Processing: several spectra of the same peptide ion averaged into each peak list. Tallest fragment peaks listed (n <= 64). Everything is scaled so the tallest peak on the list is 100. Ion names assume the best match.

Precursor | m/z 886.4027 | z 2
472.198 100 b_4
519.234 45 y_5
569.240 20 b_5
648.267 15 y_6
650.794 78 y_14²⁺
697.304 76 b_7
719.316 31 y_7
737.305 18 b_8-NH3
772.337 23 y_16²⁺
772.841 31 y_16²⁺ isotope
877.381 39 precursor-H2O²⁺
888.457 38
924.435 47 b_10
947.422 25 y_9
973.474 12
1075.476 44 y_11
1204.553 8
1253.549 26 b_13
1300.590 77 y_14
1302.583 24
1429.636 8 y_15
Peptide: VENEPGAGAVEAEN(+0.98)GAEK (high, 99%)
PTMs: deamidation on N14 | Formula: C72H114N20O32 | Monoisotopic mass: 1770.7908 Da | Matched intensity: 90% | Backbone bonds with an ion: 10 of 17 | Order taken from the database: V1-E2, G6-A7, G8-A9, N14-K18

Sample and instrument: The sample is from Zea mays. The data were collected using CID fragmentation.